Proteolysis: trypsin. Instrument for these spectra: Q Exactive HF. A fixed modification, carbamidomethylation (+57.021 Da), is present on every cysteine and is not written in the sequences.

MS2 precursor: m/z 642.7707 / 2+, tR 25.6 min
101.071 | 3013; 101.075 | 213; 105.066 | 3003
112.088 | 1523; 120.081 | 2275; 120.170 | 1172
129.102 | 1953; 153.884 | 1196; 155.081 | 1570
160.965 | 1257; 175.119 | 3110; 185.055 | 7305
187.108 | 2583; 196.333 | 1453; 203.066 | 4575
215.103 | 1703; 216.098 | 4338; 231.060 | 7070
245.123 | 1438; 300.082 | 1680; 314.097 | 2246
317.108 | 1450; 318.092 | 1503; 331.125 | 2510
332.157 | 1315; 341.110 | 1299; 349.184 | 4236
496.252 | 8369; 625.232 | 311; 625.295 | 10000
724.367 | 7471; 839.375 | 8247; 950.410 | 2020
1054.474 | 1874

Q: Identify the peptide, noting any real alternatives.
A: DDSQDVEFSSR
ID confidence: 99%

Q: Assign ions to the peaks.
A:
y5	625.295
y4	496.252
y7	839.375
y6	724.367
b2	231.060
a2	203.066
int SQ	216.098
y3	349.184
y1	175.119
imm(Q)	101.071
int DV-CO	187.108
int DSQ	331.125
imm(F)	120.081
y8-NH3	950.410
y9	1054.474
int DV	215.103
b3-H2O	300.082
imm(R-NH3)	112.088
b3	318.092
y2-NH3	245.123
y3-NH3	332.157

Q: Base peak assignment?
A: m/z 625.295: y5, the last 5 residues (EFSSR), charge 1+.

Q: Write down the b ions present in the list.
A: b2 and b3.

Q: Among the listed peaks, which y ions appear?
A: y1, y3, y4, y5, y6, y7 and y9.